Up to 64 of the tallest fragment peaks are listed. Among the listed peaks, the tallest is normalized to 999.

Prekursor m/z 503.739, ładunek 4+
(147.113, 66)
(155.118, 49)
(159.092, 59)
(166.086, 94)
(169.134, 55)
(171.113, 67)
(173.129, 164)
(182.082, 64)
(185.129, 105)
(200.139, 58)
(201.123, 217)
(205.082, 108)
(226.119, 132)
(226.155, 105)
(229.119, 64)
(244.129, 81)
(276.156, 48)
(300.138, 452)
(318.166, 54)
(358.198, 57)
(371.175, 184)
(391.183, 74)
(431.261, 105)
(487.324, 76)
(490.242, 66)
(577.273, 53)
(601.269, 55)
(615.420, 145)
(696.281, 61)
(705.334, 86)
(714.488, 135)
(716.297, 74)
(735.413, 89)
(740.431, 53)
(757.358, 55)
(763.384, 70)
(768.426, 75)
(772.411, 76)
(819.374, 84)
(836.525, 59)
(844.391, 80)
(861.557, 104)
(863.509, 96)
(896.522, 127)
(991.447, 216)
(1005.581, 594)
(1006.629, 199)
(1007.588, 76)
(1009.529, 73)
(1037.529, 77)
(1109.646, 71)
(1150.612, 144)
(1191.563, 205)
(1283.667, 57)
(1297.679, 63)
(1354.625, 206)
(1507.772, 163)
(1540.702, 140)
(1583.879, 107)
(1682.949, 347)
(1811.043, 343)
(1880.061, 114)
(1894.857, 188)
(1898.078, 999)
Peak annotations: 159.092 imm W, 201.123 a2, 229.119 b2, 276.156 y2, 391.183 y3, 991.447 y9, 1191.563 y11, 1354.625 y12, 1540.702 y13, 1894.857 y16-H2O
Candidate peptides:
1. VEDKWYSLSGRQGDDKE, 90%
Modified residues: none; Elemental formula: C86H130N24O32; Intensity explained: 17%; Backbone bonds with an ion: 7 of 16; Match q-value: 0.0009; Source protein: Toll-interacting protein (TOLLIP, Q9H0E2); Taxon: Homo sapiens; Neutral mass: 2010.927 Da; Residues the ladder does not order: V1-E2, D3-K4, S7-L8, S9-D14, K16-E17
Another precursor seems to contribute: LSKVWRDQHFVKIQVK/4 at m/z 503.55, with 147.113 y1, 487.324 y4, 615.420 y5, 714.488 y6, 861.557 y7, 1150.612 b9, 1297.679 b10, 1583.879 y12, 1682.949 y13, 1811.043 y14, 1898.078 y15

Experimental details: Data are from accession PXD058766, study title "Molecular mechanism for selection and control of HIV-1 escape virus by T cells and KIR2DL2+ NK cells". Species in the dataset: Homo sapiens and Human immunodeficiency virus 1. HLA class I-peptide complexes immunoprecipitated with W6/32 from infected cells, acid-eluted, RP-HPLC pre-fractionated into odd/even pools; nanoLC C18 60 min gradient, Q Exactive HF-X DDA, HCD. Recorded for this sample: strain: CD4.221-C*12:02; material: B lymphoblastoid cells; treatment: HIV-1 NL4-3 PolV472A infection; genotype: virus Pol V472A mutant; time: 3 days post infection; extract: HLA class I peptides (W6/32 immunoprecipitation); fraction: even fraction pool. The samples were not digested with a protease.